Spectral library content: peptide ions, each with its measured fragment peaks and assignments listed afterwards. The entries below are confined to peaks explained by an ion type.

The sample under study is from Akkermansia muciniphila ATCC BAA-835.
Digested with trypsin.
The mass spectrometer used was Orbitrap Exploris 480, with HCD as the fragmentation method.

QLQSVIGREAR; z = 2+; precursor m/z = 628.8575
101.0710	7	a1
112.0870	3	imm(R-17)
175.1189	19	y1
214.1551	13	a2
224.1397	2	b2-18
242.1504	8	b2
246.1560	40	y2
352.1981	3	b3-18
353.1792	5	b3-17
370.2086	3	b3
375.1996	3	y3
440.2154	3	b4-17
508.2867	7	y9^2+
538.2964	3	b5-18
539.2872	2	b5-17
564.8316	6	y10^2+
571.2974	13	y5-17
588.3198	4	y5
619.8517	65	parent-18^2+
620.3469	100	parent-17^2+
684.3790	15	y6-17
701.4056	4	y6
783.4470	6	y7-17
870.4807	14	y8-17
882.5142	3	b8
887.5080	6	y8
983.5609	10	a9
994.5322	3	b9-17
998.5359	11	y9-17
1011.5599	28	b9
1015.5585	5	y9
1054.5995	3	a10
1082.5927	12	b10
Conf.: 0.99